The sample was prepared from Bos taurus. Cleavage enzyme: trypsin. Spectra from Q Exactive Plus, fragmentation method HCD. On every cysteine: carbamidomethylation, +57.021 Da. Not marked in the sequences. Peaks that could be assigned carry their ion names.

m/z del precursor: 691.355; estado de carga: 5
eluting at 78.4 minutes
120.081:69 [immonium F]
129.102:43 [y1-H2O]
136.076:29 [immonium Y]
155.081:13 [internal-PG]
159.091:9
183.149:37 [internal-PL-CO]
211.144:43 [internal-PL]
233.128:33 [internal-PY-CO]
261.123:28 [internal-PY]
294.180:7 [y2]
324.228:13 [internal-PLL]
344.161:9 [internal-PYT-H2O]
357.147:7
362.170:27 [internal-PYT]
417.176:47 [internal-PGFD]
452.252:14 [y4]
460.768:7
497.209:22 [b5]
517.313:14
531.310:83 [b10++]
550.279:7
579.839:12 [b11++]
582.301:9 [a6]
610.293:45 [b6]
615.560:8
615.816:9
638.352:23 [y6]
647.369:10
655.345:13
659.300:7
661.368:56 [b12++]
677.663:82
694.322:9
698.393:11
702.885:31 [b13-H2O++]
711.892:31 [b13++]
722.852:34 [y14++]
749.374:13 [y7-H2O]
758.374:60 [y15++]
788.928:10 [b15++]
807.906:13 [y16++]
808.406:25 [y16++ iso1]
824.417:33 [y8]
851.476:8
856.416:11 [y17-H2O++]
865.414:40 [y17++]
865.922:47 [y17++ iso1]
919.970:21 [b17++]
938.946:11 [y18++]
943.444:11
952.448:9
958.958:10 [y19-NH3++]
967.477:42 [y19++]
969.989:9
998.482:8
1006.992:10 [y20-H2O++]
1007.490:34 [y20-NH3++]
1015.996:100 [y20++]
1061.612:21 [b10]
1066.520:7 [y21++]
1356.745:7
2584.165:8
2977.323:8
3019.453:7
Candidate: SGTHNIKPLLPYTPGFDVAGIIEAVGESVSAFK with a calcium ion in place of two protons (+37.947 Da) (unlocalised)
Assignment confidence: high
Organism: Bos taurus; Neutral mass: 3451.739 Da